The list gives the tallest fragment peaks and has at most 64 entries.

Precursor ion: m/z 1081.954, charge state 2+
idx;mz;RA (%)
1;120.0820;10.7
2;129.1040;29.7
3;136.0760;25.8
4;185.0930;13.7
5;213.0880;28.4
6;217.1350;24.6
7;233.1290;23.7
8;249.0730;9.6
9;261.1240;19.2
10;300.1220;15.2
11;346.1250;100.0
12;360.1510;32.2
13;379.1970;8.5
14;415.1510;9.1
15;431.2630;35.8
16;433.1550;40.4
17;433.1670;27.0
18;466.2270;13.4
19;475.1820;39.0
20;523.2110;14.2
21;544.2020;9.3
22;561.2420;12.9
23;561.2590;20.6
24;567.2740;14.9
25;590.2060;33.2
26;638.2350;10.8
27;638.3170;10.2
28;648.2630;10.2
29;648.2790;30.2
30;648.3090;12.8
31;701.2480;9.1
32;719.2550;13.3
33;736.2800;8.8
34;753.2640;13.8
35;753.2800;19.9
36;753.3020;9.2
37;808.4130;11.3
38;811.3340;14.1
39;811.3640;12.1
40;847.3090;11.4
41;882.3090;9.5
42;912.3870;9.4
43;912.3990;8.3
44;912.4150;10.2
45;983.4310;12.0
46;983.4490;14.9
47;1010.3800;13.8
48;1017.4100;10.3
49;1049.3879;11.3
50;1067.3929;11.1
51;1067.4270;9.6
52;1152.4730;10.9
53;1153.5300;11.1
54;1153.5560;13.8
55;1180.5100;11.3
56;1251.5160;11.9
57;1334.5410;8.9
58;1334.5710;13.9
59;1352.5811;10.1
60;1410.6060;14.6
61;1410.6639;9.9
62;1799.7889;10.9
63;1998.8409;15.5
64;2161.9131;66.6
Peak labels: {"249.0730": "y2", "346.1250": "y3", "433.1550": "y4", "561.2590": "y5", "648.2790": "y6", "811.3340": "y7", "912.3990": "y8", "983.4310": "y9", "1153.5300": "y11", "1410.6639": "y13", "261.1240": "b2", "523.2110": "b4", "638.2350": "b5", "753.2800": "b6", "882.3090": "b7", "1010.3800": "b8", "1067.3929": "b9", "1251.5160": "b11", "1352.5811": "b12", "415.1510": "y4-H2O", "1049.3879": "b9-H2O", "1334.5410": "b12-H2O", "1799.7889": "b16-H2O", "233.1290": "a2", "185.0930": "internal-SP", "213.0880": "internal-PD", "379.1970": "internal-YSK", "466.2270": "internal-YSKS", "475.1820": "internal-PFDD", "590.2060": "internal-PFDDD", "719.2550": "internal-PFDDDE", "120.0820": "imm(F)", "136.0760": "imm(Y)"}
Putative IDs:
1. YPFDDDEQGLATYSKSPDD | 99%
PTMs: none | Matched intensity: 55% | Observed mass: 2161.893 Da

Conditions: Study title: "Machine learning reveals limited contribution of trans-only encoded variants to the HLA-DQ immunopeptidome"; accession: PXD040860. Sample from Homo sapiens. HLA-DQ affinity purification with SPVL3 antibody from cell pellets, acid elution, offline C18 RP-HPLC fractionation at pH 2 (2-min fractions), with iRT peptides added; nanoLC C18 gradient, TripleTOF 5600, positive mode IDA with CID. Sample conditions: run type: fraction series; strain: IHW09090; material: HLA-homozygous B lymphoblastoid cells; medium: RPMI with 15% fetal bovine serum and sodium pyruvate; extract: HLA-DQ-bound peptides (SPVL3 antibody affinity eluate); fraction: RP-HPLC fraction 20. No protease was used to prepare these peptides. The spectra were recorded on TripleTOF 5600.